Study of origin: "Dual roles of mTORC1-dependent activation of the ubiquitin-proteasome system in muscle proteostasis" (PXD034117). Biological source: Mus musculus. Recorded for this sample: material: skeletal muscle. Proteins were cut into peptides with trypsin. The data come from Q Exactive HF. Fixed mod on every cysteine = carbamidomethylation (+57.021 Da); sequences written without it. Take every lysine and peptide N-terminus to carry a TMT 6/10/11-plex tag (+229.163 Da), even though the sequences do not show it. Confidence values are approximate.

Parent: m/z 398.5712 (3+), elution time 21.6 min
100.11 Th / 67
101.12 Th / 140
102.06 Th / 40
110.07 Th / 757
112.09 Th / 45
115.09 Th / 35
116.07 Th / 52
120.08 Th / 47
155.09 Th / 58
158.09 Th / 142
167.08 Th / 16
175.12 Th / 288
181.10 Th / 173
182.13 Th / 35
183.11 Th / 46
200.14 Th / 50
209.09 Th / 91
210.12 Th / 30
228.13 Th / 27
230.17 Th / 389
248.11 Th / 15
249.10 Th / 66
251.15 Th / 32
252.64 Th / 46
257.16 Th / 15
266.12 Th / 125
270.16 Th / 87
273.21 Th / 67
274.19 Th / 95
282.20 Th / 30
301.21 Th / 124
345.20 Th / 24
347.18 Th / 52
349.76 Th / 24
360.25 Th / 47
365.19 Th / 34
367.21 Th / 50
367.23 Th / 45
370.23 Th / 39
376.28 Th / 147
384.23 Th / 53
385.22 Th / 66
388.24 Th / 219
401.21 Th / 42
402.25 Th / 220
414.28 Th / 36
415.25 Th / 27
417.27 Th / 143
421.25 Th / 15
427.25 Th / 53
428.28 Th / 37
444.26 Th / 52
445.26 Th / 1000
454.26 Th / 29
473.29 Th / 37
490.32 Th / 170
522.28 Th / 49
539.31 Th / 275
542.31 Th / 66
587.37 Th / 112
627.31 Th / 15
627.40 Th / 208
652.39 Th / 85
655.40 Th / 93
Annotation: {"175.12": "y1", "274.19": "y2", "402.25": "y3", "539.31": "y4", "270.16": "y4++", "652.39": "y5", "301.21": "b1", "388.24": "b2", "445.26": "b3", "542.31": "b4", "655.40": "b5", "158.09": "y1-NH3", "257.16": "y2-NH3", "384.23": "y3-H2O", "385.22": "y3-NH3", "522.28": "y4-NH3", "370.23": "b2-H2O", "427.25": "b3-H2O", "273.21": "a1", "360.25": "a2", "417.27": "a3", "627.40": "a5", "200.14": "QV-CO internal", "228.13": "QV internal", "251.15": "LH internal", "266.12": "HQ internal", "365.19": "HQV internal", "110.07": "immonium H", "112.09": "immonium R-NH3", "230.17": "intact tag"}
Possible sequences:
#1 ASGPLHQVR [0.99]
Chemical formula: C49[13C]4H89N16[15N]O14
Theoretical neutral mass: 1192.6879 Da
Explained intensity: 72%
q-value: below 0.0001
Source protein: Uncharacterized protein C4orf54 homolog (E0CYV9)
Residues: 1090-1098
Organism: Mus musculus
Observed mass: 1192.692 Da
Order not shown by the fragments: none